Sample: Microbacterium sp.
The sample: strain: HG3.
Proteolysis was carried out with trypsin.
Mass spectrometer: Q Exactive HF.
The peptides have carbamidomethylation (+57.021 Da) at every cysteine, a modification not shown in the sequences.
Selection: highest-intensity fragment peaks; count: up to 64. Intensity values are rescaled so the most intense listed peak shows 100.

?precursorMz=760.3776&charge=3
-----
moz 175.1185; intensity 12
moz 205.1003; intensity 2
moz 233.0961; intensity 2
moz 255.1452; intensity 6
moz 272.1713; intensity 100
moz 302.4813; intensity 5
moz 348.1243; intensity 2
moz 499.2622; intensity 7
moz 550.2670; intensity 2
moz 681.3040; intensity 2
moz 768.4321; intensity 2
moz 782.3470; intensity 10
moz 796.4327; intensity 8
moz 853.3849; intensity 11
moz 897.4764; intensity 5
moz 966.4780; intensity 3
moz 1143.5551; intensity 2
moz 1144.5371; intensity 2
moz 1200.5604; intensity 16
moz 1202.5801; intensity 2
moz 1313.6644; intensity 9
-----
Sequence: DRLNPSITMDGLLATMYDPR (confidence 0.99)
Modified residues: none
Calculated monoisotopic mass: 2278.1086 Da
Mass error: +1.0 ppm
Matched intensity: 96%
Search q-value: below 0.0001
Observed mass: 2278.111 Da
Order taken from the database: D1-N4, P5-I7, M9-D10, Y17-D18
Identified fragments: y1 (175.12) | internal TM-CO (205.10) | internal TM (233.10) | y2-NH3 (255.15) | y2 (272.17) | internal TMD (348.12) | b4 (499.26) | y4 (550.27) | y5 (681.30) | a7 (768.43) | y6 (782.35) | b7 (796.43) | y7 (853.38) | b8 (897.48) | y8 (966.48) | b10 (1143.56) | b11 (1200.56) | b12 (1313.66)